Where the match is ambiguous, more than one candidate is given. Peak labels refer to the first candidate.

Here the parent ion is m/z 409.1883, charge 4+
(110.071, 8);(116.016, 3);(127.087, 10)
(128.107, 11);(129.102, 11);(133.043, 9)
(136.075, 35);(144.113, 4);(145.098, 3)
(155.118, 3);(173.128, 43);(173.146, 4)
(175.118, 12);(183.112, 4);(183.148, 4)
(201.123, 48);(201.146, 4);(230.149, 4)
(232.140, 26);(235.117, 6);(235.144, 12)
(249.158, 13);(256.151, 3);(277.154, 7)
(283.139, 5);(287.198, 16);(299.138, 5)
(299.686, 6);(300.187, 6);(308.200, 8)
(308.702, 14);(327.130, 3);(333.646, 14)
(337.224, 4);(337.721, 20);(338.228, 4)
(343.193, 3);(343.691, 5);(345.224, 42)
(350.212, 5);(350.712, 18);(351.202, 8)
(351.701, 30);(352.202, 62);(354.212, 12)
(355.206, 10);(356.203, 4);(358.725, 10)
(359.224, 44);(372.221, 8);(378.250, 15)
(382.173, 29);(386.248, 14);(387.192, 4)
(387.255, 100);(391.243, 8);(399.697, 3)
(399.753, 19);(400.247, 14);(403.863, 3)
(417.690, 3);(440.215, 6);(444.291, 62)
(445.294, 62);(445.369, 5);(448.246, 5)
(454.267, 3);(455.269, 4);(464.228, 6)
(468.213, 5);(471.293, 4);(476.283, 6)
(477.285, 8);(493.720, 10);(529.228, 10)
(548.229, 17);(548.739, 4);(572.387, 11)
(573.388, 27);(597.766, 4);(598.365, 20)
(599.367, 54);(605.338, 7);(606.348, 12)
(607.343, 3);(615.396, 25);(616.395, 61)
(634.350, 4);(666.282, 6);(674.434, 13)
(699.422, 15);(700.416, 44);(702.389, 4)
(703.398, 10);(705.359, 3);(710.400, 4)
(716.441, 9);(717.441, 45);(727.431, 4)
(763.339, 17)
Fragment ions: 175.118 (y1 +R), 529.228 (y4 +C[+57.0215]GH), 666.282 (y5 +H), 333.646 (y5 2+), 763.339 (y6 +P), 382.173 (y6 2+), 417.690 (y7 2+ +A), 468.213 (y8 2+ +T), 548.229 (y9 2+ +C[+57.0215]), 597.766 (y10 2+ +V), 277.154 (b2 +LY), 440.215 (b3 +Y), 249.158 (a2), 110.071 (imm. H), 133.043 (imm. C(cam)), 136.075 (imm. Y)
Candidates:
#1 LYYVC[+57.0215]TAPHC[+57.0215]GHR (0.90)
PTMs: carbamidomethylation on C5 and carbamidomethylation on C10 | Elemental formula: C71H104N22O19S2 | Theoretical neutral mass: 1632.7290 Da | Precursor mass error: -3.0 ppm | Backbone bonds with an ion: 9 of 12 | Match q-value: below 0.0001 | Protein match: DNA-directed RNA polymerase II subunit RPB9 (POLR2I, P36954) | Species: Homo sapiens

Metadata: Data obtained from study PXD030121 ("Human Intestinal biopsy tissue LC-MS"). The sample analysed here came from Homo sapiens. Sample conditions: material: colon biopsy tissue; clinical group: severe ulcerative colitis; treatment: none (no infliximab history). The protease used was trypsin. Run on Orbitrap Exploris 480, fragmented with HCD.